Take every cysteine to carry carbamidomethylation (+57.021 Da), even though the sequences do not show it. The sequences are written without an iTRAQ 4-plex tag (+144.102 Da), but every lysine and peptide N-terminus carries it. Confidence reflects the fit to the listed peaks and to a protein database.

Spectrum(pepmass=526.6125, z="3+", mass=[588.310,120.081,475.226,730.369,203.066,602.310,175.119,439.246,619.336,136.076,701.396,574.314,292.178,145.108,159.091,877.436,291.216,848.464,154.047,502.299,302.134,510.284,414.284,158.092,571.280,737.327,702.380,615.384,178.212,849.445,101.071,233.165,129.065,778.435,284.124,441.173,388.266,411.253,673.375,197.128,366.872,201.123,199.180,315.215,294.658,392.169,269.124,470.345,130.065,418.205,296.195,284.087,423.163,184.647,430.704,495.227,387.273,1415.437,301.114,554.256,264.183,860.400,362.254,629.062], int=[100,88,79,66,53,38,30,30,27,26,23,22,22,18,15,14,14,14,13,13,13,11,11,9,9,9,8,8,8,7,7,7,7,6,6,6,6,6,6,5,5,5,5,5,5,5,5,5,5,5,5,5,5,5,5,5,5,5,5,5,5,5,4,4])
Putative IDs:
1. FFYQFLLGNER (0.99)
Modified residues: only the fixed ones; Chemical formula: C74[13C]3H108N17[15N]O18; Theoretical neutral mass: 1576.8160 Da; Matched intensity: 66%; Bonds covered: 9 of 10; Protein's organism: Mus musculus
Assigned peaks: 175.12 [y1] | 418.21 [y3] | 475.23 [y4] | 588.31 [y5] | 294.66 [y5++] | 701.40 [y6] | 848.46 [y7] | 292.18 [b1] | 439.25 [b2] | 602.31 [b3] | 730.37 [b4] | 877.44 [b5] | 158.09 [y1-NH3] | 571.28 [y5-NH3] | 264.18 [a1] | 411.25 [a2] | 574.31 [a3] | 849.45 [a5] | 301.11 [GNE internal] | 502.30 [QFLL internal] | 101.07 [imm(Q)] | 120.08 [imm(F)] | 136.08 [imm(Y)] | 145.11 [tag ion]

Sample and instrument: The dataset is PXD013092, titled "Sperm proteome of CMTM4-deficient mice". Organism of origin: Mus musculus. Sample conditions: material: sperm; itraq mix: Cmtm4 knockout and wild type. Enzymatic digestion was performed using trypsin. Measured on Q Exactive.